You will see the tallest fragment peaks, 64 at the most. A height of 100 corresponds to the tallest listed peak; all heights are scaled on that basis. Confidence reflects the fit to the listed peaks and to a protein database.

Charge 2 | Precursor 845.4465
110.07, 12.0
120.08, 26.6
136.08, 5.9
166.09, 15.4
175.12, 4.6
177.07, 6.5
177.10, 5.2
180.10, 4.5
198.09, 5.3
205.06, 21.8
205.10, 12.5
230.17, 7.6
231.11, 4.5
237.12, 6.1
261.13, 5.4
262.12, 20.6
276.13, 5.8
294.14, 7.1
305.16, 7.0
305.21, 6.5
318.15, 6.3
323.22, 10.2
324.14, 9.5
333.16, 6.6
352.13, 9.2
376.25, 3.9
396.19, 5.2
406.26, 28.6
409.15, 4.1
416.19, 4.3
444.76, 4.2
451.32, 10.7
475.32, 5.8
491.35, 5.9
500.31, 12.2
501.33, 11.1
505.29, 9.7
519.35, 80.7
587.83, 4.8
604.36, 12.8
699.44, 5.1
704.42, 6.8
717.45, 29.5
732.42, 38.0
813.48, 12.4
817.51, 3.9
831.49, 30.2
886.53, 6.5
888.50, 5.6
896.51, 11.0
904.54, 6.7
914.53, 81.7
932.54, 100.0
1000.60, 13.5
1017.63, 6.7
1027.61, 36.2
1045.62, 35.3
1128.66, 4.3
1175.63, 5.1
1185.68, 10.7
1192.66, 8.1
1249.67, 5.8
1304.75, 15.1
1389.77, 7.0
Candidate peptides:
  (tmtpro)-TLPTNTLM(ox)GFGAF, 99%
Formula: C71[13C]7H121N15[15N]2O22S; Precursor mass error: +1.0 ppm; Explained intensity: 73%; Cleavages seen: 11 of 12; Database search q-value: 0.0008; Protein match: Long-chain-fatty-acid--CoA ligase (ACSL1, A0A9F2QTX3); Taxon: Python bivittatus; Peptide ends: one end was not made by the enzyme; Order not fixed by the main ion series: P3-T4
Matched peaks: 932.54 (b6) | 914.53 (b6-H2O) | 519.35 (b2) | 1027.61 (b7-H2O) | 1045.62 (b7) | 831.49 (b5) | 717.45 (b4) | 406.26 (b1) | 120.08 (imm. F) | 205.06 (internal M(ox)G) | 262.12 (internal GFG) | 166.09 (y1) | 205.10 (internal GF) | 813.48 (b5-H2O) | 501.33 (b2-H2O) | 1185.68 (b9-CH4SO) | 352.13 (internal M(ox)GF) | 1192.66 (b8) | 294.14 (y3) | 1389.77 (b11-CH4SO) | 1017.63 (a7) | 904.54 (a6) | 333.16 (internal GFGA) | 305.21 (intact tag) | 177.07 (internal M(ox)G-CO) | 318.15 (internal LM(ox)G) | 237.12 (y2) | 491.35 (a2) | 1249.67 (b9) | 276.13 (y3-H2O) | 261.13 (internal LM(ox)) | 177.10 (internal GF-CO) | 699.44 (b4-H2O) | 1175.63 (b8-NH3) | 1128.66 (b8-CH4SO) | 409.15 (internal M(ox)GFG)

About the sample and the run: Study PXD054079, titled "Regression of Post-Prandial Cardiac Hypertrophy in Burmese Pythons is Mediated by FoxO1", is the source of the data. The sample under study is from Python bivittatus. Conditions of this sample: material: heart ventricle tissue; mixed: pooled feeding timepoints (TMT multiplex). The digesting enzyme was trypsin. Acquired on Q Exactive HF-X. Charge deconvolution was applied to those fragments whose charge was readable.